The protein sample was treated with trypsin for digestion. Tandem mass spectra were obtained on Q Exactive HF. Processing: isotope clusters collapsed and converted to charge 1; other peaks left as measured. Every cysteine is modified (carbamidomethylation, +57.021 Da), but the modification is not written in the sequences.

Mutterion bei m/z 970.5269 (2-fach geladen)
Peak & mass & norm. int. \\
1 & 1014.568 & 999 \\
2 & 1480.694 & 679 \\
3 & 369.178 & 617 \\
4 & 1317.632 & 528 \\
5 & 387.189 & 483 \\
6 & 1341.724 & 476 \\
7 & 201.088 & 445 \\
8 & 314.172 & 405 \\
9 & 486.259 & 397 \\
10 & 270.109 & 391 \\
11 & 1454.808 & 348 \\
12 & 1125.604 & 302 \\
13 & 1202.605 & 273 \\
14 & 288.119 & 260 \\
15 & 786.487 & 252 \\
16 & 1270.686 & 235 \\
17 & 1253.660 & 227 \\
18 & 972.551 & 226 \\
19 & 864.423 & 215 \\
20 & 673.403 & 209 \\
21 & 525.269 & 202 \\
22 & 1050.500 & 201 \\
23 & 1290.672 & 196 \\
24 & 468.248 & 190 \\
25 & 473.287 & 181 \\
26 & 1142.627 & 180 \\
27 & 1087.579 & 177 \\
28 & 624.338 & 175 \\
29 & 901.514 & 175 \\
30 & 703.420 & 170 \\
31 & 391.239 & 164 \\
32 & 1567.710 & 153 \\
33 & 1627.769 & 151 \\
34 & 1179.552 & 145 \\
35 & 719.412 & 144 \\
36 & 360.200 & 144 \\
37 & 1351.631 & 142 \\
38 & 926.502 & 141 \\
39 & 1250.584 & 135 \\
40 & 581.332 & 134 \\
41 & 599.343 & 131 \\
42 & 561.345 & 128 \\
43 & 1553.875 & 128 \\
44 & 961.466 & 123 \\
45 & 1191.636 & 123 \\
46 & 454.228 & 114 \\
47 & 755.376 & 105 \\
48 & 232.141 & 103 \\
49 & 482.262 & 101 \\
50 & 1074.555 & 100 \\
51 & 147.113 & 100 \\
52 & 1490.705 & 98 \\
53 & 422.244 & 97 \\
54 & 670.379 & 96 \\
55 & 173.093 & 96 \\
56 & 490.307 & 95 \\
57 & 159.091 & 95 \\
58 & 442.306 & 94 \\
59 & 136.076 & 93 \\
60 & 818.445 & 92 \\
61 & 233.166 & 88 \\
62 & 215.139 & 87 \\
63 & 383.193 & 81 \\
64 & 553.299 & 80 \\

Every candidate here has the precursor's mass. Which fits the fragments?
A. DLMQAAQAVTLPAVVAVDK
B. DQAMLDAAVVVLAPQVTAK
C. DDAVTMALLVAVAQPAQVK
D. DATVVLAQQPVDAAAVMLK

The answer is DATVVLAQQPVDAAAVMLK, option D. b and y ions with a match: 1 for A, 1 for B, 3 for C and 18 for D.

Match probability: 0.99
Peak assignments: 147.113 -> y1, 173.093 -> internal AT, 270.109 -> b3-18, 288.119 -> b3, 369.178 -> b4-18, 383.193 -> internal PVDA, 387.189 -> b4, 391.239 -> y3, 454.228 -> internal PVDAA, 468.248 -> b5-18, 486.259 -> b5, 490.307 -> y4, 525.269 -> internal PVDAAA, 561.345 -> y5, 581.332 -> b6-18, 599.343 -> b6, 670.379 -> b7, 703.420 -> y7, 818.445 -> y8, 926.502 -> b9, 1014.568 -> y10, 1125.604 -> y11-17, 1142.627 -> y11, 1253.660 -> y12-17, 1270.686 -> y12, 1290.672 -> b13-18, 1341.724 -> y13, 1454.808 -> y14, 1553.875 -> y15